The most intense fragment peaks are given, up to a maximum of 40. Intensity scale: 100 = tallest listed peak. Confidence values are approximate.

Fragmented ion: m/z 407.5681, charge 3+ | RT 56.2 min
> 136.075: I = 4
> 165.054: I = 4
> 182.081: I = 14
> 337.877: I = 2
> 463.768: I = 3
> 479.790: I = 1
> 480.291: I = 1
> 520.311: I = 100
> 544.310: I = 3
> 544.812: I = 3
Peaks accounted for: {"182.081": "y1 +Y", "520.311": "y4 +PKL", "463.768": "b9++", "136.075": "Imm-Y"}
Assignment: GSLSIKDPKLY
Reliability: 0.90
Alternatives: none found
PTMs: none
Mass error: +1.0 ppm
Intensity explained: 88%
Organism: Homo sapiens
Observed mass: 1219.682 Da
Order not shown by the fragments: G1-D7, P8-K9

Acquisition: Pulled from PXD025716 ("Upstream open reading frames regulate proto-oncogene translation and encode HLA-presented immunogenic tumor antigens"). The sample was taken from Homo sapiens. The sample: material: CD34-enriched hematopoietic progenitor cells from mobilized blood; clinical group: benign (no hematological malignancy); extract: HLA class I peptides (W6/32 immunoaffinity); method: nano-LC-MS/MS, Orbitrap Fusion Lumos, CID, positive. The peptides under study were measured in the absence of a protease digestion step. Fragmented by CID.